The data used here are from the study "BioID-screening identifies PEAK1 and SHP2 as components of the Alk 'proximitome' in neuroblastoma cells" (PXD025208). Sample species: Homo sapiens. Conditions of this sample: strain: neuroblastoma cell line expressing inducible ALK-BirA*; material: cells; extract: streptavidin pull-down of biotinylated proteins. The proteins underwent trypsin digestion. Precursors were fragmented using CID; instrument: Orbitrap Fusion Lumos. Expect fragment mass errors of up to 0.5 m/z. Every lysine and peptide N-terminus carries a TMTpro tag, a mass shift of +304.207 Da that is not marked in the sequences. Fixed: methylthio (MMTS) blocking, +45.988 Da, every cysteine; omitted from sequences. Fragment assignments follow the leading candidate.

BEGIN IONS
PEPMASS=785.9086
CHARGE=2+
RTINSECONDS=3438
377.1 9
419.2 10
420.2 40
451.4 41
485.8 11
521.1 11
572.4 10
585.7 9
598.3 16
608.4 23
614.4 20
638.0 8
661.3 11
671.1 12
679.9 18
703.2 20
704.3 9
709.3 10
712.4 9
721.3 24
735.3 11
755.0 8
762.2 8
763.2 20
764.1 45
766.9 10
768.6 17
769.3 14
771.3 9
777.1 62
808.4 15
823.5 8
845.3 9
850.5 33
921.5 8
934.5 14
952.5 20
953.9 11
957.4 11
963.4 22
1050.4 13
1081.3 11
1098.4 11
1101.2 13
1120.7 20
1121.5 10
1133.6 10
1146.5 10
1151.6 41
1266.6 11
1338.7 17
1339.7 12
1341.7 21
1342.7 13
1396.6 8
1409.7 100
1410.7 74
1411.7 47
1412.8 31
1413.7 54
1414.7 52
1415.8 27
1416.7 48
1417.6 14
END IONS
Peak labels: [(451.4, "y1"), (614.4, "y2"), (763.2, "y3"), (850.5, "y4"), (963.4, "y5"), (1050.4, "y6"), (1151.6, "y7"), (420.2, "b1"), (521.1, "b2"), (608.4, "b3"), (721.3, "b4"), (808.4, "b5"), (957.4, "b6"), (1120.7, "b7"), (1133.6, "y7-H2O"), (777.1, "prec-H2O++"), (1121.5, "b7 isotope")]
Best hit: DTSISCYK - 0.99
Elemental formula: C55[13C]14H113N11[15N]4O21S2
Theoretical neutral mass: 1569.8028 Da
Backbone bonds with an ion: 7 of 7
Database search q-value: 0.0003
Source protein: Fermitin family homolog 2 (FERMT2, Q96AC1)
Residues: 401-408
Observed mass: 1569.803 Da
Residues whose order the peaks leave open: none